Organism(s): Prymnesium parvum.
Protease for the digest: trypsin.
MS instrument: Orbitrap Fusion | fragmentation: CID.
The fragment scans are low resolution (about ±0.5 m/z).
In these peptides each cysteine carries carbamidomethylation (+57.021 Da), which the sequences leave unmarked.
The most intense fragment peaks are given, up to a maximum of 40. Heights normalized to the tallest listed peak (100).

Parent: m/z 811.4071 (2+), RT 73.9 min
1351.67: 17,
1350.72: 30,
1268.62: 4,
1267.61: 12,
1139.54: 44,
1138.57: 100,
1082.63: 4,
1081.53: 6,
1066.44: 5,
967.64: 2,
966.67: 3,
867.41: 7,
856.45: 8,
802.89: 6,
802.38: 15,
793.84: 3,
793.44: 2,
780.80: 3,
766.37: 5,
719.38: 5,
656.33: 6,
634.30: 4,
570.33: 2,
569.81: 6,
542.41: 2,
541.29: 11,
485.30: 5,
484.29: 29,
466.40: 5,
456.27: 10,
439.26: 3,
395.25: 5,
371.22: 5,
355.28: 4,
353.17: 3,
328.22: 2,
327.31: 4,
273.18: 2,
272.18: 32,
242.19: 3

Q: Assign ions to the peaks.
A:
- y_2 +PR, 272.18
- y_5 +GPD, 541.29
- y_6 +D, 656.33
- y_8 +SL, 856.45
- y_11 +PGQ, 1138.57
- y_11^2, 569.81
- y_12 +E, 1267.61
- y_12^2, 634.30
- y_14^2 +GL, 719.38
- b_3 +ALG, 242.19
- b_4 +L, 355.28
- b_8, 766.37
- b_10 +SL, 966.67
- b_11 +D, 1081.53
- b_14 +GPD, 1350.72
- a_4, 327.31
- a_5, 456.27
- y_4 or b_5, 484.29
- p-H2O^2, 802.38
- y_5 13C, 542.41
- b_11 13C, 1082.63
- y_11 13C, 1139.54
- y_12 13C, 1268.62
- b_14 13C, 1351.67

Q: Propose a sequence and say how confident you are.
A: ALGLEPGQSLDGPDPR [0.99]

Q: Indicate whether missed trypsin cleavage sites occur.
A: No missed cleavages.

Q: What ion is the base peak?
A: The peak at m/z 1138.57 is assigned to y_11, which represents the last 11 residues (PGQSLDGPDPR), charge 1+.

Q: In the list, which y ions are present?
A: y2, y5, y6, y8, y11, y12 and y14.

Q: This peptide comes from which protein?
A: 4-(cytidine 5'-diphospho)-2-C-methyl-D-erythritol kinase (AB1Y20_002504, A0AB34JBJ0), residues 263 to 278.